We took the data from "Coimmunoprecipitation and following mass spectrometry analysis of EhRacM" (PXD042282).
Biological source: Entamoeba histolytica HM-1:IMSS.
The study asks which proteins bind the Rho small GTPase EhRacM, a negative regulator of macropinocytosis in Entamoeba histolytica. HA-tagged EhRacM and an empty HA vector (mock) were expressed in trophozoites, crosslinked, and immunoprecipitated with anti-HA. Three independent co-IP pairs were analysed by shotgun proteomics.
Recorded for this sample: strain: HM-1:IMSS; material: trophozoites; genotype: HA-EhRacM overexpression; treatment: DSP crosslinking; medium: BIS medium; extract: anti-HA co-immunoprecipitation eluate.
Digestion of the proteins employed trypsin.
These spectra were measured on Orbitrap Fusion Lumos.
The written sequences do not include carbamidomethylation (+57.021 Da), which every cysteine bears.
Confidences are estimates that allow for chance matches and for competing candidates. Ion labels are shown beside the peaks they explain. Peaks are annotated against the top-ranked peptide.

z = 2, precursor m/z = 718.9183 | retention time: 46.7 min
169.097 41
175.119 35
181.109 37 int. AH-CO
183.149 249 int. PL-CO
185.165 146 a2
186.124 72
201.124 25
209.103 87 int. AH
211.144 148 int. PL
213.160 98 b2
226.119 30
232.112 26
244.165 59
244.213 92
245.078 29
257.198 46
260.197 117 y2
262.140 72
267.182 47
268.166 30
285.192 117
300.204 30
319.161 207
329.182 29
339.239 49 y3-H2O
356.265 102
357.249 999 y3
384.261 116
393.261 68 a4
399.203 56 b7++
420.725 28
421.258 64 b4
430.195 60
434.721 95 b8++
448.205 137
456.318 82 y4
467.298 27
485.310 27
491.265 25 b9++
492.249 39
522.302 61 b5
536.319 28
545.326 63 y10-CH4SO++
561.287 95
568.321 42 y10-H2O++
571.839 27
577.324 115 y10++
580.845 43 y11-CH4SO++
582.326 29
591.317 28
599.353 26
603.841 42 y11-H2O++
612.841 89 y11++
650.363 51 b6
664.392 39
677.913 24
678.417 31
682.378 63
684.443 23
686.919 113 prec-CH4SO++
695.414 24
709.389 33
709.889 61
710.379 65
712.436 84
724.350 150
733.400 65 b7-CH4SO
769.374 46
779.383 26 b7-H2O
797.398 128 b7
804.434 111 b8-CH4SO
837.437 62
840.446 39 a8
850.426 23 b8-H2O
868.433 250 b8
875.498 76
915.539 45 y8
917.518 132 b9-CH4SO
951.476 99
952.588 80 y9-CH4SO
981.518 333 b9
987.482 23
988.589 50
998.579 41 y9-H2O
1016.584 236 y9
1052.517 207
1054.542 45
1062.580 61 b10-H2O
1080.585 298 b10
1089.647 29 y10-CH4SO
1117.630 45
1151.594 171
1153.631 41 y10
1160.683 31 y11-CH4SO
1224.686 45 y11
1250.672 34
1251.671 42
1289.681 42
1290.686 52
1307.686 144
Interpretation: VIAHTQM[Oxidation]ALVPLK
Probability: 99%
Runners-up: nothing close
Modifications: oxidation on M7 | Theoretical neutral mass: 1435.8221 Da | Explained intensity: 59% | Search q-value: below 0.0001 | Observed mass: 1435.822 Da